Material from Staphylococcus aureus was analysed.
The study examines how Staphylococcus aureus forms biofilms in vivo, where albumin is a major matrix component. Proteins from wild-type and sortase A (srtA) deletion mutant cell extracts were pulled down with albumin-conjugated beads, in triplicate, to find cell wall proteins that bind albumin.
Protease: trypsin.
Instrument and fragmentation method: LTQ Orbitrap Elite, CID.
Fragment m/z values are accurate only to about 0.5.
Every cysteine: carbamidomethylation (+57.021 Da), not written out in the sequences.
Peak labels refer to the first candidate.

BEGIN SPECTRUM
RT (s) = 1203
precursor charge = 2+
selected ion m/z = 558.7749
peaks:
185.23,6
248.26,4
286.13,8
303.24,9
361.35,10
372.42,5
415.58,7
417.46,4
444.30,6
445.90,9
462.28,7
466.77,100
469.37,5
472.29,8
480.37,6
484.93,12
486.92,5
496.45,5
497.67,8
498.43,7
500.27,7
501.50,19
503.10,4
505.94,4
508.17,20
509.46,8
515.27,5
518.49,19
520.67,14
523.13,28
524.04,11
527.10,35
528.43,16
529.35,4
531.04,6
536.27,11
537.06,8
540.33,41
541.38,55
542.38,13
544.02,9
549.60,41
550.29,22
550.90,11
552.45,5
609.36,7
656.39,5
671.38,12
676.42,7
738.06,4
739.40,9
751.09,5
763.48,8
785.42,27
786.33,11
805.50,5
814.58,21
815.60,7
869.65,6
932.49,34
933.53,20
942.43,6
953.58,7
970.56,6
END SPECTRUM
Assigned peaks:
  466.77 y7 2+
  549.60 prec-H2O 2+
  932.49 y7
  785.42 y6
  933.53 y7 iso1
  508.17 y4
  671.38 y5
  786.33 y6 iso1
  361.35 y3
  739.40 b6-NH3
  609.36 b5
  953.58 b8-NH3
  185.23 b2
  942.43 a8
  970.56 b8
  248.26 y2
Sequence: ALM[Oxidation]NYM[Oxidation]ITK 0.99
Chemical formula: C48H81N11O15S2; Bonds covered: 7 of 8; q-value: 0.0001; Taxon: Staphylococcus aureus; Observed mass: 1115.535 Da